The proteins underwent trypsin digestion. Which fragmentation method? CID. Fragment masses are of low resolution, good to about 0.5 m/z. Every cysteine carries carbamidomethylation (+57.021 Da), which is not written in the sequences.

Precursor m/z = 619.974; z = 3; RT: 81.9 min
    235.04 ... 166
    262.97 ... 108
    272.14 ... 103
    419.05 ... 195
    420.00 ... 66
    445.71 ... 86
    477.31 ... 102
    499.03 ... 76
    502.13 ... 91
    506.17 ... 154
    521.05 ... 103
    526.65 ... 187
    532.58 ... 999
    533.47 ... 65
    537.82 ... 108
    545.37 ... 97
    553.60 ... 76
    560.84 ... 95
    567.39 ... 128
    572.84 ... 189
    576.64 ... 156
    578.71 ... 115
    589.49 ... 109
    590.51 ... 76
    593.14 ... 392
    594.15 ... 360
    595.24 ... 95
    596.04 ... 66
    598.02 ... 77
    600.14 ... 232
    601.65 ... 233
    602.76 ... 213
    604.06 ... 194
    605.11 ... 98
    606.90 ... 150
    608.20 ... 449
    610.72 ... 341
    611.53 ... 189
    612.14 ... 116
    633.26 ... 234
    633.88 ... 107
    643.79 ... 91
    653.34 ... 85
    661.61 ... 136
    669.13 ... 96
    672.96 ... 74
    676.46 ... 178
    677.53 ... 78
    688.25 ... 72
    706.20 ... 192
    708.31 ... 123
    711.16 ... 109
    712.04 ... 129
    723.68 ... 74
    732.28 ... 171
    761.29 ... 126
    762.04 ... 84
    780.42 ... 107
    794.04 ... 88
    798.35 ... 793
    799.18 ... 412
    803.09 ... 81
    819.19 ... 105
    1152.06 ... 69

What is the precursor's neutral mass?
M = (m/z − 1.00728) × 3 = 1856.900 Da.

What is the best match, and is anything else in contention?
DFPFSSPSSSLLSSFPR
Probability: 0.99
Next best: n/a

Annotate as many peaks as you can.
* 272.14 = y2
* 419.05 = y3
* 506.17 = y4
* 593.14 = y5
* 706.20 = y6
* 819.19 = y7
* 589.49 = y11^2
* 798.35 = y15^2
* 262.97 = b2
* 576.64 = b11^2
* 794.04 = b15^2
* 688.25 = y6-H2O
* 711.16 = b14-H2O^2
* 235.04 = a2
* 633.26 = b12^2 or y12^2
* 420.00 = y3 13C

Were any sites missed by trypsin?
None present.